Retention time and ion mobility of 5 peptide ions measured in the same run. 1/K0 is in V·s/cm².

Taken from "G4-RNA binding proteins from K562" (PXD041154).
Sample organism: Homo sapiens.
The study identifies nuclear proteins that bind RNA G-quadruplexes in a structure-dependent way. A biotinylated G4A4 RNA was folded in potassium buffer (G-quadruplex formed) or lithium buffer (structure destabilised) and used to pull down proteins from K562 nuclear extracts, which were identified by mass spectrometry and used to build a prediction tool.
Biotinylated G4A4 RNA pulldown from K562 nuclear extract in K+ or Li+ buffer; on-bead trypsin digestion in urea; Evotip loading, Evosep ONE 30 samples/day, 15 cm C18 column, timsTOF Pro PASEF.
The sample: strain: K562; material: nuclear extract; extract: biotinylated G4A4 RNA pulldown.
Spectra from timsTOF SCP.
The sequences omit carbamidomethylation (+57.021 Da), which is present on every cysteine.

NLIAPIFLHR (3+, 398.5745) RT 30.9 min; 1/K0 = 0.745
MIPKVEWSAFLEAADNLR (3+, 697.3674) RT 42.2 min; 1/K0 = 0.866
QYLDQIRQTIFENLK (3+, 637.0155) RT 41.1 min; 1/K0 = 0.887
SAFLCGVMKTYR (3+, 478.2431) RT 26.3 min; 1/K0 = 0.778
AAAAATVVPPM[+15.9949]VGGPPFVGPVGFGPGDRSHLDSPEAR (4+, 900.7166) RT 30.7 min; 1/K0 = 1.064